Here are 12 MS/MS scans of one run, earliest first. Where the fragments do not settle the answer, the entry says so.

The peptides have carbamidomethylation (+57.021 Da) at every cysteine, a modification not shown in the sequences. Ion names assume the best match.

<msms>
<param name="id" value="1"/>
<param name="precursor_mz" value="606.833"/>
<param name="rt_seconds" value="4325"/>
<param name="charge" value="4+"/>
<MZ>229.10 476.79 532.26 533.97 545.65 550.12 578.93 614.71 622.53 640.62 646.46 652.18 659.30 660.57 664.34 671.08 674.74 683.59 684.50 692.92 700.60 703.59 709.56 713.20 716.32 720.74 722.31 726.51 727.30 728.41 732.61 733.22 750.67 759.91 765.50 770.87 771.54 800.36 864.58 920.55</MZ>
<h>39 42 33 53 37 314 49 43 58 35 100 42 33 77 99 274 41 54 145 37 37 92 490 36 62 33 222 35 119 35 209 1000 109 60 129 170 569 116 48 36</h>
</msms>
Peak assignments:
550.12 y10^2+
664.34 y12^2+ +VE
750.67 y14^2+ +TA
800.36 y15^2+ +V
920.55 y17^2+ +LK
709.56 y20^3+ +N[+0.9840]GI
733.22 y21^3+ +A
771.54 y22^3+ +D
229.10 b2 +LD
722.31 b21^3+
Best hit: LDAN[+0.9840]GILKVTAVEKTTGRSAHIE
Est. probability: 0.60
Competing matches: something unlisted (0.40)
Precursor neutral mass: 2423.303 Da

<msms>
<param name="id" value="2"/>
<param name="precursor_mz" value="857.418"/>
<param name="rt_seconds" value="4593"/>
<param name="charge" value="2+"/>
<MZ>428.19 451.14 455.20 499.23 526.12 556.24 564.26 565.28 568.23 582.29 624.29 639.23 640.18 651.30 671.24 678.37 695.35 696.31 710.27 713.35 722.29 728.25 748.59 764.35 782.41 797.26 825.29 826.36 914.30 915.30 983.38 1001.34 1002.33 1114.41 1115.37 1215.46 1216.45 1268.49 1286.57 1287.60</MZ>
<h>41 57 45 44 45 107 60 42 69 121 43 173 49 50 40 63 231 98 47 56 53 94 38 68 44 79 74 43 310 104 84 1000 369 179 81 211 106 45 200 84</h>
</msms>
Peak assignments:
455.20 y4
556.24 y5 +T
671.24 y6 +D
728.25 y7 +G
914.30 y9 +AN[+0.9840]
1001.34 y10 +S
1114.41 y11 +I
1215.46 y12 +T
1286.57 y13 +A
428.19 b4
499.23 b5 +A
713.35 b7 +TI
710.27 y7-18
825.29 y8-18
983.38 y10-18
1268.49 y13-18
582.29 b6-18
695.35 b7-18
782.41 b8-18
826.36 y8-18 isotope
915.30 y9 isotope
1002.33 y10 isotope
1115.37 y11 isotope
1216.45 y12 isotope
1287.60 y13 isotope
Best hit: ISQVATISAN[+0.9840]GDTHIGE
Est. probability: 0.95
Monoisotopic mass: 1712.8217 Da; Intensity explained: 79%; Cleavages seen: 9 of 16; Precursor neutral mass: 1712.821 Da; Order not fixed by the main ion series: I1-V4, A9-N10, H14-E17

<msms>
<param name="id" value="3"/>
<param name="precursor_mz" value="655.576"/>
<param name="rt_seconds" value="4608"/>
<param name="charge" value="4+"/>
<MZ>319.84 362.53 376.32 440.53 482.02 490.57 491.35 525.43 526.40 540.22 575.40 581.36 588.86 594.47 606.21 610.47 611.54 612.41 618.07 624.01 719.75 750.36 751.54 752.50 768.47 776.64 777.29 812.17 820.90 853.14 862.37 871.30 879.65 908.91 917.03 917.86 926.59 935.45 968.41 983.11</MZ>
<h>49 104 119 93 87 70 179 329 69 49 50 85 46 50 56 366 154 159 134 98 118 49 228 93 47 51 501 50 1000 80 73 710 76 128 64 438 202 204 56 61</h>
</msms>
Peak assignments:
750.36 y7
968.41 y9 +FA
719.75 y14^2+
777.29 y15^2+ +N[+0.9840]
871.30 y17^2+ +TS
581.36 y17^3+
525.43 b5
319.84 b6^2+ +I
751.54 b7 +L
879.65 b8 +Q
440.53 b8^2+
610.47 a6
624.01 y18^3+ or b18^3+
526.40 b5 isotope
752.50 b7 isotope
Best hit: ARSPIILQTSN[+0.9840]GGAHFFAGKESSNE
Est. probability: 0.60
Competing matches: something unlisted (0.40)
Precursor neutral mass: 2618.275 Da

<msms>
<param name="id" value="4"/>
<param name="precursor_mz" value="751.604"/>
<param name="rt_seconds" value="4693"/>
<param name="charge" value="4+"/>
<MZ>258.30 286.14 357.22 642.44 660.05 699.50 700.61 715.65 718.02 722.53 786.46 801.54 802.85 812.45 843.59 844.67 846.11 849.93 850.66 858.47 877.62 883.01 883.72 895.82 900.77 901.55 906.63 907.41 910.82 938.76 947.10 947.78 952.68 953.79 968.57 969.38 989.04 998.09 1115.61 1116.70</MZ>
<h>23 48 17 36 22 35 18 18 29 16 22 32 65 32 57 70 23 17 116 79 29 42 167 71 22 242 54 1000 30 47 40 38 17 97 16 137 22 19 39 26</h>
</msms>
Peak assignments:
642.44 y5
699.50 y6 +G
786.46 y7 +S
843.59 y8 +G
1115.61 y11 +SGQ
947.10 y18^2+
286.14 b2 +VW
357.22 b3 +A
846.11 y16-18^2+
700.61 y6 isotope
1116.70 y11 isotope
Best hit: VWAVNN[+0.9840]GHMTPSGHNWVSGQGSGPRIQE
Est. probability: 0.60
Competing matches: VWAVNNGHMTPSGHN[+0.9840]WVSGQGSGPRIQE (0.20); VWAVN[+0.9840]NGHMTPSGHNWVSGQGSGPRIQE (0.10)
The doubt is over which residue is modified.
Precursor neutral mass: 3002.387 Da

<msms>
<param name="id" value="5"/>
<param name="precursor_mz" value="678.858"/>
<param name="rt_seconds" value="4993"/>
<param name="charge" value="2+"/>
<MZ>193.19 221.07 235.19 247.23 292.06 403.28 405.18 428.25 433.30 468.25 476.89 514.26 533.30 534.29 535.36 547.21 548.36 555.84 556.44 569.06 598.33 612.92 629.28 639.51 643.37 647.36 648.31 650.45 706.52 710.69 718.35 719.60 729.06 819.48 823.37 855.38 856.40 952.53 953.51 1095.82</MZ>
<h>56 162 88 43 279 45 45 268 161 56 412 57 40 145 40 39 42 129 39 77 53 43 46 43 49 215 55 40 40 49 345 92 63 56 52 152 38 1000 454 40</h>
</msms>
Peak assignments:
247.23 y2 +LD
403.28 y3 +R
534.29 y4 +M
647.36 y5 +I
718.35 y6 +A
855.38 y7 +H
428.25 y7^2+
952.53 y8 +P
476.89 y8^2+
533.30 y9^2+ +L
650.45 y11^2+ +YA
221.07 b2 +GY
292.06 b3 +A
405.18 b4 +L
823.37 b8
555.84 b10^2+ +MR
629.28 y5-18
193.19 a2
535.36 y4 isotope
648.31 y5 isotope
856.40 y7 isotope
953.51 y8 isotope
Best hit: GYALPHAIMRLD
Est. probability: 0.99
Monoisotopic mass: 1355.7020 Da; Intensity explained: 79%; Cleavages seen: 10 of 11; Precursor neutral mass: 1355.701 Da; Order not fixed by the main ion series: L11-D12

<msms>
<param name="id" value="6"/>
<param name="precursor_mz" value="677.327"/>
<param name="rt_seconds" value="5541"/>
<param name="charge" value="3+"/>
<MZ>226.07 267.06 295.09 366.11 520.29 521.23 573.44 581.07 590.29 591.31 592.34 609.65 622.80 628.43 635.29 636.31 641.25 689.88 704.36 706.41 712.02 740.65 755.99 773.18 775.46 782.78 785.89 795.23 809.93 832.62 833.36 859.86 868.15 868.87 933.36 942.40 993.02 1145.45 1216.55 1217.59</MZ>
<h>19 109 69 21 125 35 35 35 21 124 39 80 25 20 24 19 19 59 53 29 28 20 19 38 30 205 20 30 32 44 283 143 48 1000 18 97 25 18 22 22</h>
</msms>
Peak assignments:
520.29 y4
591.31 y5 +A
704.36 y6 +I
775.46 y7 +A
581.07 y10^2+ +PCK
609.65 y11^2+ +G
782.78 y13^2+ +WC
833.36 y14^2+ +T
366.11 b3 +FFA
635.29 b5-18
267.06 a2
868.87 y15^2+ or b15^2+
942.40 y16^2+ or b16^2+
521.23 y4 isotope
592.34 y5 isotope
Best hit: FFATWCGPCKAIAPKFE
Est. probability: 0.99
Monoisotopic mass: 2028.9590 Da; Intensity explained: 73%; Cleavages seen: 8 of 16; Precursor neutral mass: 2028.959 Da; Order not fixed by the main ion series: F1-A3, W5-C6, P8-K10, P14-E17

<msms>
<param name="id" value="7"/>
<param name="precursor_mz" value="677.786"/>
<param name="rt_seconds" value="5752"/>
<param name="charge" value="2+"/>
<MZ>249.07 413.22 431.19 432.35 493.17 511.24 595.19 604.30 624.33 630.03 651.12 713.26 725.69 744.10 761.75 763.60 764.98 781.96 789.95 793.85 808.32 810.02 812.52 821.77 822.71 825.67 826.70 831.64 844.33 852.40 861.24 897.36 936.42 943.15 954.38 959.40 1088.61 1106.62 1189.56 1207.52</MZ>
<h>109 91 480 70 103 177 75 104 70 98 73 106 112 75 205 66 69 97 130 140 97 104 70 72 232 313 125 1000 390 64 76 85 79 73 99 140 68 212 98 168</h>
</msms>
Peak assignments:
249.07 y2 +TE
511.24 y4 +DF
624.33 y5 +I
897.36 y8 +N[+0.9840]GT
954.38 y9 +G
844.33 b9
959.40 b10 +D
1207.52 b12 +FT
493.17 y4-18
936.42 y9-18
713.26 b8-18
1088.61 b11-18
1189.56 b12-18
Best hit: VDADGN[+0.9840]GTIDFTE
Est. probability: 0.95
Monoisotopic mass: 1353.5572 Da; Intensity explained: 28%; Cleavages seen: 7 of 12; Precursor neutral mass: 1353.557 Da; Order not fixed by the main ion series: V1-D4, N6-T8

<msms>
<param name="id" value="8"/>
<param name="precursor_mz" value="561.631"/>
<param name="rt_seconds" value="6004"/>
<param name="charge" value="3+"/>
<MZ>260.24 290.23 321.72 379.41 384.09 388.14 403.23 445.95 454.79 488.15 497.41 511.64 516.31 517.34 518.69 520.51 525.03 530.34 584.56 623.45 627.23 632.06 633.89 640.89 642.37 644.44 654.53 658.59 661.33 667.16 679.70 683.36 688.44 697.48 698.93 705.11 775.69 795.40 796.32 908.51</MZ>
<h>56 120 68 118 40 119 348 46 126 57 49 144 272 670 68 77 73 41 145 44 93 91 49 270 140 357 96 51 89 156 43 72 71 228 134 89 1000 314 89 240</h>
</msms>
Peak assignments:
290.23 y2 +RD
403.23 y3 +L
516.31 y4 +L
644.44 y5 +Q
795.40 b7
908.51 b8 +I
454.79 b8^2+
520.51 b9^2+ +M
584.56 b10^2+ +Q
640.89 b11^2+ +L
697.48 b12^2+ +L
775.69 b13^2+ +R
517.34 b13^3+
445.95 b8-18^2+
632.06 b11-18^2+
688.44 b12-18^2+
796.32 b7 isotope
Best hit: SYKDSTLIMQLLRD
Est. probability: 0.99
Monoisotopic mass: 1681.8709 Da; Intensity explained: 70%; Cleavages seen: 7 of 13; Precursor neutral mass: 1681.871 Da; Order not fixed by the main ion series: S1-L7

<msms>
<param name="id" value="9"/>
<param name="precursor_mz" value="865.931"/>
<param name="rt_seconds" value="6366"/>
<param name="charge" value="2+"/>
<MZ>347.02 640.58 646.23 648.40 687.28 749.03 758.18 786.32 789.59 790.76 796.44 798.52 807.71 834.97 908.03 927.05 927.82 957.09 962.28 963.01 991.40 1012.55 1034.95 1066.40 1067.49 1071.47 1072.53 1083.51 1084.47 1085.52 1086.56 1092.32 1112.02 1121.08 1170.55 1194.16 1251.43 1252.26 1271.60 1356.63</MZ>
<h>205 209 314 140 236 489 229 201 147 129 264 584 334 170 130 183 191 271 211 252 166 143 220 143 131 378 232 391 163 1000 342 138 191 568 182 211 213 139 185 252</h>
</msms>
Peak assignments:
648.40 y7
1085.52 y11
1271.60 y12 +W
347.02 b3 +CAD
646.23 b5 +LW
1012.55 b8 +PRI
1083.51 b9 +A
1170.55 b10 +S
1356.63 b12 +N[+0.9840]A
807.71 b15^2+ +GTV
1066.40 b9-17
1084.47 b9 isotope
1086.56 y11 isotope
Best hit: CADLWPRIASN[+0.9840]AGTVV
Est. probability: 0.95
Monoisotopic mass: 1729.8458 Da; Intensity explained: 37%; Cleavages seen: 8 of 15; Precursor neutral mass: 1729.847 Da; Order not fixed by the main ion series: C1-D3, P6-I8, N11-A12, G13-V15

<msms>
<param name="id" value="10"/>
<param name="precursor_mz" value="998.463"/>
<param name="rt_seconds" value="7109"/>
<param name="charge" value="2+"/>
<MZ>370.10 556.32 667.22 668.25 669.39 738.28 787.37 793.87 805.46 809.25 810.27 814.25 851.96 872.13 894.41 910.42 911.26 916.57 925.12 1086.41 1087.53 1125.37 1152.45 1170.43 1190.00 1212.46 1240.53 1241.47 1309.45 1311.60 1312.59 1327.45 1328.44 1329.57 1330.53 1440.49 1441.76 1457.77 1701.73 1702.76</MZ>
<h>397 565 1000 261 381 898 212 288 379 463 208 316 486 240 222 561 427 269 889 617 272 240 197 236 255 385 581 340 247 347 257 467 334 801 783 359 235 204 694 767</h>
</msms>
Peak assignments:
667.22 y5
738.28 y6 +A
809.25 y7 +A
910.42 y8 +T
1125.37 y10 +NT
1212.46 y11 +S
1327.45 y12 +D
1440.49 y13 +L
814.25 y14^2+ +W
370.10 b3 +[+26.0157]-TIE
556.32 b4 +W
669.39 b5 +L
1086.41 b9
1329.57 b12 +TAA
1457.77 b13 +K
1701.73 b15 +DE
925.12 b16^2+ +F
1309.45 y12-18
1170.43 b10-17
1240.53 b11-18
1311.60 b12-18
668.25 y5 isotope
810.27 y7 isotope
1087.53 b9 isotope
1241.47 b11-18 isotope
1312.59 b12-18 isotope
1328.44 y12 isotope
1330.53 b12 isotope
1702.76 b15 isotope
Best hit: [+26.0157]-TIEWLDSNTTAAKDEFE
Est. probability: 0.90
Monoisotopic mass: 1994.9109 Da; Intensity explained: 81%; Cleavages seen: 12 of 16; Precursor neutral mass: 1994.911 Da; Order not fixed by the main ion series: T1-E3, N8-T9, D14-E15

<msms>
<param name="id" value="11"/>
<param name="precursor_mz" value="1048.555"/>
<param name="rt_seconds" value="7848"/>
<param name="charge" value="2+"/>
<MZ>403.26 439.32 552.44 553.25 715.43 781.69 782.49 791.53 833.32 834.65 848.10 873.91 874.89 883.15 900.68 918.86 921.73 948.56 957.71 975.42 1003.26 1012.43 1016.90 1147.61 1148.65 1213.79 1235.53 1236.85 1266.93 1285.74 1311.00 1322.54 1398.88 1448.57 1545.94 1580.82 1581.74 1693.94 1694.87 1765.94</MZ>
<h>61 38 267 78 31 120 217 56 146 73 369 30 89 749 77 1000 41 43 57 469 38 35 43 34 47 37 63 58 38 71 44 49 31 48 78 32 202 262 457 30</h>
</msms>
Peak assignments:
403.26 y4
439.32 b4
552.44 b5 +I
833.32 b8 +PAI
1147.61 b11 +NVT
1580.82 b16
1693.94 b17 +I
883.15 b18^2+ +A
918.86 b19^2+ +A
975.42 b20^2+ +L
553.25 b5 isotope
Best hit: [+26.0157]-HGFAIPAINVTSSSTAIAALE
Est. probability: 0.35
Competing matches: something unlisted (0.65)
Precursor neutral mass: 2095.095 Da

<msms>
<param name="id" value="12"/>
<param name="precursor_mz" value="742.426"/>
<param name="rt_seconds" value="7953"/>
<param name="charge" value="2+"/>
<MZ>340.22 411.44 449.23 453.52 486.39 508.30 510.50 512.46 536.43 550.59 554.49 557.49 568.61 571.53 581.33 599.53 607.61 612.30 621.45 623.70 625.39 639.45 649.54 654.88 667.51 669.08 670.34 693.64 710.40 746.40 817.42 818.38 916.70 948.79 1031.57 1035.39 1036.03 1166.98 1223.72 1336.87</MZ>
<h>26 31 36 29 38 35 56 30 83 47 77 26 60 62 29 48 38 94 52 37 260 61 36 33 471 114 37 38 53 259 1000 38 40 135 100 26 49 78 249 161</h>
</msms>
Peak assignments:
449.23 y4
536.43 y5 +S
746.40 y7 +PL
817.42 y8 +A
916.70 y9 +V
1031.57 y10 +D
340.22 b3 +LLL
453.52 b4 +L
568.61 b5 +D
667.51 b6 +V
948.79 b9 +APL
1166.98 b11 +SM
1223.72 b12 +G
1336.87 b13 +I
550.59 b5-18
639.45 a6
818.38 y8 isotope
Best hit: LLLLDVAPLSMGIE
Est. probability: 0.99
Monoisotopic mass: 1482.8368 Da; Intensity explained: 69%; Cleavages seen: 10 of 13; Precursor neutral mass: 1482.837 Da; Order not fixed by the main ion series: P8-L9

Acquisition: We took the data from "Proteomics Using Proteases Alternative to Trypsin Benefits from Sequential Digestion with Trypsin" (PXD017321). Derived from Schizosaccharomyces pombe OY26. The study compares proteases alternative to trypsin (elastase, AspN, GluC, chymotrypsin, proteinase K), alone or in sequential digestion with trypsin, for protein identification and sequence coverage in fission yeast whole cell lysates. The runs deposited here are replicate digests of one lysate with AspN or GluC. Protease used: Glu-C. Recorded with CID fragmentation (instrument: LTQ Orbitrap Elite). The fragment scans are low resolution (about ±0.5 m/z).